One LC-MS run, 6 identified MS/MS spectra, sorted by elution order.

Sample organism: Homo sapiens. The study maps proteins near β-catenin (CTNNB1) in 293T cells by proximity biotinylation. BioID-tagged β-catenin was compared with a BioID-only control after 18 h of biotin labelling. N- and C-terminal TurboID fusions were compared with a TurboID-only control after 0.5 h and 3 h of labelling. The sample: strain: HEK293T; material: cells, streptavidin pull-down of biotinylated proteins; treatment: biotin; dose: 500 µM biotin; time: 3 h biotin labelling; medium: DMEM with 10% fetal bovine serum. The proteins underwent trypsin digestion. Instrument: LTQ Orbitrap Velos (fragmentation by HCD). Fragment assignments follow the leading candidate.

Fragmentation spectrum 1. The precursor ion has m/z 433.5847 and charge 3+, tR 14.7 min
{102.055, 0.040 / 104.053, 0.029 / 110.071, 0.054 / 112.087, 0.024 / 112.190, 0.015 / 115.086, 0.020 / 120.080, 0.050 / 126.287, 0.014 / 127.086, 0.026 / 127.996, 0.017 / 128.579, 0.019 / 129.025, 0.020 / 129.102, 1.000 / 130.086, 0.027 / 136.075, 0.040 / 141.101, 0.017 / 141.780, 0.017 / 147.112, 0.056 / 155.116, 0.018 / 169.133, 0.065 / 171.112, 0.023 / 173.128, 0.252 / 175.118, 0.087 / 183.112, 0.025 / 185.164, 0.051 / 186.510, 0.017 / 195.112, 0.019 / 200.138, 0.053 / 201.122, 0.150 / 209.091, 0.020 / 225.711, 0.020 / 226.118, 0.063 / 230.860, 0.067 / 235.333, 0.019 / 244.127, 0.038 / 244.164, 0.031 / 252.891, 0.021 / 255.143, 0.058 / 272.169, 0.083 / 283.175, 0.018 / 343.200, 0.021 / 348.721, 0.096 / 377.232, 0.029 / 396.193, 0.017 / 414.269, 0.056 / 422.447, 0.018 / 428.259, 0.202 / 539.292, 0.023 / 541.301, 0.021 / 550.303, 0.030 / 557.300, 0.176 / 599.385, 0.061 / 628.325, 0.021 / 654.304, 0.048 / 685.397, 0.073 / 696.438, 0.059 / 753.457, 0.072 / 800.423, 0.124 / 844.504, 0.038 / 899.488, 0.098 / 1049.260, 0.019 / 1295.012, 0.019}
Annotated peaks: y1 at 175.118, y2 at 272.169, y4 at 428.259, y5 at 557.300, y6 at 685.397, y6^2 at 343.200, y7 at 800.423, y8 at 899.488, y10^2 at 550.303, b2 at 200.138, y2-NH3 at 255.143, y5-H2O at 539.292, y10-H2O^2 at 541.301, b2-NH3 at 183.112, Imm-E at 102.055, Imm-R-NH3 at 112.087
Peptide: AKSIVDKEGVPR
Chance of being right: 99%

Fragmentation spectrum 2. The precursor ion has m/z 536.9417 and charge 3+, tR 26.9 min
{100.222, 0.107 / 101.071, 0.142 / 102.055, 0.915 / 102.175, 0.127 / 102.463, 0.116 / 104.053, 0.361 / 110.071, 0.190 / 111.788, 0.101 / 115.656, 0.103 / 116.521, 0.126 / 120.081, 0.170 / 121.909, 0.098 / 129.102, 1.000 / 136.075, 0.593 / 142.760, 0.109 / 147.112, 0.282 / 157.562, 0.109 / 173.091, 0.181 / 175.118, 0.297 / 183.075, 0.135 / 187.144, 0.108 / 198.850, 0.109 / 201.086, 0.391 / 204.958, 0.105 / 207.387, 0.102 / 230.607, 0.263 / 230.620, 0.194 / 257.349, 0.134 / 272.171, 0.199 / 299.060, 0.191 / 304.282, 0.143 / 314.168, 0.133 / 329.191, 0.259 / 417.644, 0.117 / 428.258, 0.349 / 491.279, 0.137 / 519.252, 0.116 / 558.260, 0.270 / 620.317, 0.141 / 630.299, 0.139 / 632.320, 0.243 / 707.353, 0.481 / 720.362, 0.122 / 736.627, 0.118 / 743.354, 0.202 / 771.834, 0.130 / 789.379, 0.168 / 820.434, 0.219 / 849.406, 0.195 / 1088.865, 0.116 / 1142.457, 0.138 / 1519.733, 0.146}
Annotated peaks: y1 at 147.112, y4 at 491.279, y5 at 620.317, y6 at 707.353, y7 at 820.434, b7 at 789.379, y1-H2O at 129.102, Imm-E at 102.055, Imm-M at 104.053
Peptide: SKAELMEISEDKTK
Chance of being right: 90%
Probably co-isolated: GRGTGEAEEEYVGPR, 3+, precursor 536.25. Ions: y1 at 175.118, y2 at 272.171, y3 at 329.191, y4 at 428.258, b6 at 558.260, y6 at 720.362, y7 at 849.406

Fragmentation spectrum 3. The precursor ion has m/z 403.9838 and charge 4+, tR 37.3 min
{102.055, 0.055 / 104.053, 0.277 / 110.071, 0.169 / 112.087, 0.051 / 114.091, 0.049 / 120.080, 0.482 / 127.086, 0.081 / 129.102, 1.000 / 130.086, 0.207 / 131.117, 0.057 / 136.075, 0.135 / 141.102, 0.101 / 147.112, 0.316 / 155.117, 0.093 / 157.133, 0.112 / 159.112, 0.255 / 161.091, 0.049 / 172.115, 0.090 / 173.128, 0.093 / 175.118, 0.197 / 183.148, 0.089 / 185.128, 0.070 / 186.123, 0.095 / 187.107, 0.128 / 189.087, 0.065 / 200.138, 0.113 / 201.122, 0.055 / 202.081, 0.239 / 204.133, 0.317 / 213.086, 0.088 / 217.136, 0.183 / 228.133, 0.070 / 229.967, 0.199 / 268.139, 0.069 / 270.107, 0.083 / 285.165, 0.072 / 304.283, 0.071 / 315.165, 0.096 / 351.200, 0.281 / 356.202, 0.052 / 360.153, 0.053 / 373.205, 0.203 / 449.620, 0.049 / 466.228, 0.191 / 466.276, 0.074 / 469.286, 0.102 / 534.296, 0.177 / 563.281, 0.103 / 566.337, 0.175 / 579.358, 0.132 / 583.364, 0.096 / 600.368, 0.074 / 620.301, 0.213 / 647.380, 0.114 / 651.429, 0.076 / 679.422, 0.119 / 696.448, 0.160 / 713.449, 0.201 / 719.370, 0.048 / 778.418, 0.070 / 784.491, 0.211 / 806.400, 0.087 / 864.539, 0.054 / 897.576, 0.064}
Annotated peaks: y1 at 147.112, y2 at 204.133, y3 at 351.200, y4 at 466.228, y5 at 563.281, y6 at 620.301, y7 at 719.370, y8 at 806.400, b4 at 469.286, b5 at 566.337, b6 at 679.422, y1-H2O at 129.102, y1-NH3 at 130.086, y2-H2O at 186.123, y2-NH3 at 187.107, a6 at 651.429, internal GPD at 270.107, internal QRA at 356.202, internal PDF at 360.153, Imm-R-NH3 at 112.087, Imm-F at 120.080
Peptide: LQRAPLKSVGPDFGK
Chance of being right: 99%

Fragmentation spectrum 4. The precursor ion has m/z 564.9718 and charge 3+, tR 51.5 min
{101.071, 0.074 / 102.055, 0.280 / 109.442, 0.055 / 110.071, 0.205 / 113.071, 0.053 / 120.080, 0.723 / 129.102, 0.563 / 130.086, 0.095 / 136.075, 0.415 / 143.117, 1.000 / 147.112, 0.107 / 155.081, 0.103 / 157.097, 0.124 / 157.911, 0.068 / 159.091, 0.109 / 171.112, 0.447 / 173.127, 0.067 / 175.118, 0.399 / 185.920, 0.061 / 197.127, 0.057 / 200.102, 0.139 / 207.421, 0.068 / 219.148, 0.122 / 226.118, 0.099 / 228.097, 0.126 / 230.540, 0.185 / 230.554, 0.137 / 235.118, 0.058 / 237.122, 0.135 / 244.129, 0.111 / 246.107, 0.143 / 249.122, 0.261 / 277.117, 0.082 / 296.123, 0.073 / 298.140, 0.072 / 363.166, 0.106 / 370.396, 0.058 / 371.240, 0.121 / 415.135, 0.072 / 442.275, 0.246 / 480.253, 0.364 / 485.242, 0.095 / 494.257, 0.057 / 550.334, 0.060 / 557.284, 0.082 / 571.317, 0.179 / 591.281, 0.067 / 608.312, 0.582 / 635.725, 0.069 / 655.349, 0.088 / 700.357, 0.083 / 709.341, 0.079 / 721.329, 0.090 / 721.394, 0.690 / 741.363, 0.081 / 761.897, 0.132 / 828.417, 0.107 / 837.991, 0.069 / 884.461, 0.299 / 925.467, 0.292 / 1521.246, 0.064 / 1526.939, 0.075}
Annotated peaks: y1 at 175.118, y3 at 371.240, y4 at 442.275, y5 at 571.317, y6 at 700.357, y8 at 828.417, y9 at 925.467, y14^2 at 761.897, b2 at 171.112, b6 at 655.349, a2 at 143.117, internal PGA at 226.118, internal EAP at 298.140, internal EAQR at 485.242, Imm-Q at 101.071, Imm-E at 102.055
Peptide: GLEAQRLPGAEEAPVR
Chance of being right: 99%
Probably co-isolated: SGTYLQGTFR, 2+, precursor 565.28. Ions: b3 at 246.107, y4 at 480.253, y5 at 608.312, y6 at 721.394, y7 at 884.461

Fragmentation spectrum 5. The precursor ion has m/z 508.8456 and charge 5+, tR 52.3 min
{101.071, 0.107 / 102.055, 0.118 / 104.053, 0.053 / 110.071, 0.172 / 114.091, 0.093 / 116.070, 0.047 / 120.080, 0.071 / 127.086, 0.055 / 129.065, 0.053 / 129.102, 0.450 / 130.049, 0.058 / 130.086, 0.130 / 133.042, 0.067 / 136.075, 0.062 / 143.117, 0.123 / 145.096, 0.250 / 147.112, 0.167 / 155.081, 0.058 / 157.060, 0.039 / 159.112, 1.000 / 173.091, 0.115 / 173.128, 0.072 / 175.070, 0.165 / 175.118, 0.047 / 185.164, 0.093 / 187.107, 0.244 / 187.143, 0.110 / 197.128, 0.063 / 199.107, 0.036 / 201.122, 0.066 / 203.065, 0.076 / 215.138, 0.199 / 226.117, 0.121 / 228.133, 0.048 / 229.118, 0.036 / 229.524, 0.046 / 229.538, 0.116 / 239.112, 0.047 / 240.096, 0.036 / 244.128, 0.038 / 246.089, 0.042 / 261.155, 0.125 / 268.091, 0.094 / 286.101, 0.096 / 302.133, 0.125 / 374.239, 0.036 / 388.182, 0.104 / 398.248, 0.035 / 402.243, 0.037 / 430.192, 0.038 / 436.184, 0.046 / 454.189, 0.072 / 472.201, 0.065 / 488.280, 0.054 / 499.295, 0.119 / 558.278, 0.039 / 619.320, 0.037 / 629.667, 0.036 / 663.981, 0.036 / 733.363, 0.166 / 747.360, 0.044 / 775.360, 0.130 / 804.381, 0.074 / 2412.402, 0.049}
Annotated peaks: y1 at 147.112, y2 at 261.155, y3 at 374.239, y4 at 488.280, y5 at 619.320, b2 at 187.107, b3 at 302.133, y1-H2O at 129.102, y1-NH3 at 130.086, y2-NH3 at 244.128, b5-H2O at 472.201, a2 at 159.112, Imm-M at 104.053, Imm-H at 110.071
Peptide: SVDSTATADDTHKLDHINMNLNK
Chance of being right: 90%

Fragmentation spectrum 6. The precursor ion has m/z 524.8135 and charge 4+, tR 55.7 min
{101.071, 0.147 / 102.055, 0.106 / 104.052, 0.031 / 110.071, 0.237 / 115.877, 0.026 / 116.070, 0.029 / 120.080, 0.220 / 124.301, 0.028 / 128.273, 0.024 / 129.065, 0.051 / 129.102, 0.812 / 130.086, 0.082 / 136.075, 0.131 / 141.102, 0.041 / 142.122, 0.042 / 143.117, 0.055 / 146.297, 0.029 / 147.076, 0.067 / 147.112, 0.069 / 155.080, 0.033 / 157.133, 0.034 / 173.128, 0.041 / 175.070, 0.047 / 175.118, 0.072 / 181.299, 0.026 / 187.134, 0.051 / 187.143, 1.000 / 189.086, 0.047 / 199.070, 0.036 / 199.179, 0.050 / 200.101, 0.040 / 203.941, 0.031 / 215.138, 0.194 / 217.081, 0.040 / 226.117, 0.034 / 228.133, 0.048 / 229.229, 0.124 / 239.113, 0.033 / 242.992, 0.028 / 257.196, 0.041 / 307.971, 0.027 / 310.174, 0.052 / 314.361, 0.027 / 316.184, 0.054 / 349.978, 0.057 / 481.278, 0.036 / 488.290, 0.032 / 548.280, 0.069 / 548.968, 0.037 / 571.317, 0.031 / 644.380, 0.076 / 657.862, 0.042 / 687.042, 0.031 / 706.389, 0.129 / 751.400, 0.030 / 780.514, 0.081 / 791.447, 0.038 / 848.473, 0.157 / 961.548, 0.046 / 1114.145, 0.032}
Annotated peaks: y1 at 147.112, y6 at 644.380, y7 at 791.447, y8 at 848.473, y9 at 961.548, y9^2 at 481.278, y13^2 at 657.862, y14^2 at 706.389, b2 at 215.138, b3 at 316.184, y1-H2O at 129.102, y1-NH3 at 130.086, a2 at 187.143, internal GA at 129.065, internal PG at 155.080, internal AQ at 200.101, internal PGA at 226.117, internal NI at 228.133, internal KK at 257.196, Imm-Q at 101.071, Imm-F at 120.080
Peptide: TITLKKPPGAQLGFNIRGGK
Chance of being right: 90%